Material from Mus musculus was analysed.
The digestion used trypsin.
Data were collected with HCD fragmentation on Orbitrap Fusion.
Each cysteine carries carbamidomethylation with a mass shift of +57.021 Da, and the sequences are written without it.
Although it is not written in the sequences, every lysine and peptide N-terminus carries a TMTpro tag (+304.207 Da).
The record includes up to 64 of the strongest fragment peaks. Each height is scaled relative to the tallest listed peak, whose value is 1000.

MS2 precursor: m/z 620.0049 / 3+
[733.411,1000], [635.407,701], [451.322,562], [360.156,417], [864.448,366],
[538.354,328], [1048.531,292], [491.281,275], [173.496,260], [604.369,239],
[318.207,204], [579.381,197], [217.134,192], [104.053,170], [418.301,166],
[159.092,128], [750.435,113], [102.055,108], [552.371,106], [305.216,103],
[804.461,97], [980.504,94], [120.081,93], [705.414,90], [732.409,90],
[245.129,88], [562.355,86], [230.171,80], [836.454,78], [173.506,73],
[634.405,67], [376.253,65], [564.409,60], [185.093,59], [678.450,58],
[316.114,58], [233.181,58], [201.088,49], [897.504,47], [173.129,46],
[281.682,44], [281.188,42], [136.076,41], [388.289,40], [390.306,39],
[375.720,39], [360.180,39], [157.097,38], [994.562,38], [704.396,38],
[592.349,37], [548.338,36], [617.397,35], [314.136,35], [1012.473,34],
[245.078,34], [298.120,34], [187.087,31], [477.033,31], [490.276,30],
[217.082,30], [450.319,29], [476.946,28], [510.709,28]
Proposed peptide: ADIEMPFDPSK 0.99
Elemental formula: C71[13C]14H134N14[15N]4O25S | Monoisotopic mass: 1856.9839 Da | Share of listed intensity explained: 66% | Cleavages seen: 10 of 10 | Protein match: Filamin-B (Flnb, Q80X90) | Taxon: Mus musculus | Precursor neutral mass: 1856.993 Da | Residues the ladder does not order: none
Fragment ions:
[733.411,1000] (b4), [635.407,701] (y3), [451.322,562] (y1), [360.156,417] (internal PFD), [864.448,366] (b5),
[538.354,328] (y2), [1048.531,292] (unknown), [491.281,275] (b2), [173.496,260] (unknown), [604.369,239] (b3),
[318.207,204] (y3^2), [579.381,197] (unknown), [217.134,192] (internal PF-CO), [104.053,170] (imm. M), [418.301,166] (unknown),
[159.092,128] (unknown), [750.435,113] (y4), [102.055,108] (imm. E), [552.371,106] (unknown), [305.216,103] (cleaved tag),
[804.461,97] (unknown), [980.504,94] (unknown), [120.081,93] (imm. F), [705.414,90] (a4), [732.409,90] (unknown),
[245.129,88] (internal PF), [562.355,86] (unknown), [230.171,80] (unknown), [836.454,78] (a5), [173.506,73] (unknown),
[634.405,67] (unknown), [376.253,65] (b1), [564.409,60] (unknown), [185.093,59] (internal PS), [678.450,58] (unknown),
[316.114,58] (unknown), [233.181,58] (unknown), [201.088,49] (unknown), [897.504,47] (y5), [173.129,46] (unknown),
[281.682,44] (unknown), [281.188,42] (unknown), [136.076,41] (unknown), [388.289,40] (unknown), [390.306,39] (unknown),
[375.720,39] (y4^2), [360.180,39] (unknown), [157.097,38] (internal PS-CO), [994.562,38] (y6), [704.396,38] (unknown),
[592.349,37] (unknown), [548.338,36] (unknown), [617.397,35] (y3-H2O), [314.136,35] (unknown), [1012.473,34] (unknown),
[245.078,34] (unknown), [298.120,34] (unknown), [187.087,31] (unknown), [477.033,31] (unknown), [490.276,30] (unknown),
[217.082,30] (unknown), [450.319,29] (unknown), [476.946,28] (unknown), [510.709,28] (unknown)